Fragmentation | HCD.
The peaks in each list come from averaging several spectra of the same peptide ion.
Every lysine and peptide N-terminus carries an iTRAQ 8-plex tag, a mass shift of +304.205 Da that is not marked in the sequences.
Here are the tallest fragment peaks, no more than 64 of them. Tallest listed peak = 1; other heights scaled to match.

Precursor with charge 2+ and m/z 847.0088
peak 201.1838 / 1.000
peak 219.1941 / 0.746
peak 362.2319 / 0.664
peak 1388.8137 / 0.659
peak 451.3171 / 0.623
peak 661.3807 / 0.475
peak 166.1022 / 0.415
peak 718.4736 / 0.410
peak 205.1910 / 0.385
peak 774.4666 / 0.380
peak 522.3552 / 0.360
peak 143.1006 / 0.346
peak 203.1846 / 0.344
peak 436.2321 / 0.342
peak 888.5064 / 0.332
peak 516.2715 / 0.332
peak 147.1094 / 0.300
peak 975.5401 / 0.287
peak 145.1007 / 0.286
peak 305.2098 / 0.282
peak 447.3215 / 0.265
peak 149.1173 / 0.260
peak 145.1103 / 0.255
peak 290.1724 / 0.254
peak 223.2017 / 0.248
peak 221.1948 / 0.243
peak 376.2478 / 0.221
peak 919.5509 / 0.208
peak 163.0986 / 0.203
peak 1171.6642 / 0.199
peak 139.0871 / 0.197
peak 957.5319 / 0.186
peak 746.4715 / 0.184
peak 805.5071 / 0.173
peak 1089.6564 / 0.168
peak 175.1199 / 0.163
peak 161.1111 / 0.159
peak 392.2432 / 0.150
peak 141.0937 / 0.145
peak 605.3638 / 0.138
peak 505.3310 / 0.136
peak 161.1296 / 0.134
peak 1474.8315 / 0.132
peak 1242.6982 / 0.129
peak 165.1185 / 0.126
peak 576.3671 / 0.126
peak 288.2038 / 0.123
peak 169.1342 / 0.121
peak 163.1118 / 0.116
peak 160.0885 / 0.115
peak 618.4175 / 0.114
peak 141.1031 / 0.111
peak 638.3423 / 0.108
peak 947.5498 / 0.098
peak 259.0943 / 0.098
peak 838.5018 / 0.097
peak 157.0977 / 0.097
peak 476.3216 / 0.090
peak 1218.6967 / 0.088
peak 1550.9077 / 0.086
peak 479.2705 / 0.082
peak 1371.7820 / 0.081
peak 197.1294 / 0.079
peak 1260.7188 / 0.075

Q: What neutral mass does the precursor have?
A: Taking the proton mass 1.00728 off the m/z and then multiplying by 2 gives 1692.003 Da.

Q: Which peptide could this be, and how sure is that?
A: GLEGINSPVAK, 99%

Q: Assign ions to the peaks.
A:
mz,ion
362.2319,b1
451.3171,y1
661.3807,b4
718.4736,y4
774.4666,b5
522.3552,y2
888.5064,b6
975.5401,b7
305.2098,cleaved tag
447.3215,a2
919.5509,y6
1171.6642,b9
957.5319,b7-H2O
746.4715,a5
805.5071,y5
1089.6564,y8
505.3310,y2-NH3
1242.6982,b10
576.3671,a3
947.5498,a7
838.5018,precursor-NH3++
1218.6967,y9

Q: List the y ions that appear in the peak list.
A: y1, y2, y4, y5, y6, y8 and y9.

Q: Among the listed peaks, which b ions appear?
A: b1, b4, b5, b6, b7, b9 and b10.

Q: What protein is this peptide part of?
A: Aspartate--tRNA ligase (aspS, P21889), residues 360 to 370.